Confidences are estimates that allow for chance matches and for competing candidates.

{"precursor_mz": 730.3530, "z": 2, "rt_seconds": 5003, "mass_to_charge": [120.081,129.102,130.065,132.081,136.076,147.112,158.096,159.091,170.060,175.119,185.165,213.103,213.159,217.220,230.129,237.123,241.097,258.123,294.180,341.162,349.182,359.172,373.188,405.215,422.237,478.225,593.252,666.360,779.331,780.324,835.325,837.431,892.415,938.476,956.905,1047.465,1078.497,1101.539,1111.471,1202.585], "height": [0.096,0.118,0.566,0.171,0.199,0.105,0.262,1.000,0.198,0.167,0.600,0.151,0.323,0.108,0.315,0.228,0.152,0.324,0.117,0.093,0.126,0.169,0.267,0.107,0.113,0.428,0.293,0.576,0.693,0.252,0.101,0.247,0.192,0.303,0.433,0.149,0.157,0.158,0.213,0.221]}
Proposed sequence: WATYTGNPFQFK
Match probability: 0.99
Calculated monoisotopic mass: 1458.6932 Da | Mass error: -1.2 ppm | Backbone bonds with an ion: 8 of 11 | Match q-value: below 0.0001 | Neutral mass: 1458.691 Da
Fragment ions: 120.081 [immonium F], 129.102 [y(1)-18], 136.076 [immonium Y], 147.112 [y(1)], 159.091 [immonium W], 230.129 [a(2)], 258.123 [b(2)], 294.180 [y(2)], 341.162 [b(3)-18], 359.172 [b(3)], 373.188 [int(PFQ)], 405.215 [y(3)-17], 422.237 [y(3)], 666.360 [y(5)], 837.431 [y(7)], 938.476 [y(8)], 1101.539 [y(9)], 1202.585 [y(10)]

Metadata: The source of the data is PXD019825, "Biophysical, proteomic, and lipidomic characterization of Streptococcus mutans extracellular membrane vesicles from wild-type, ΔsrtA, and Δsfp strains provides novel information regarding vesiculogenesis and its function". The origin of the sample is Streptococcus mutans serotype C. Conditions of this sample: material: cytoplasmic membrane; medium: Terleckyj defined medium; genotype: sfp deletion. Enzyme: trypsin. Instrument used: Q Exactive HF.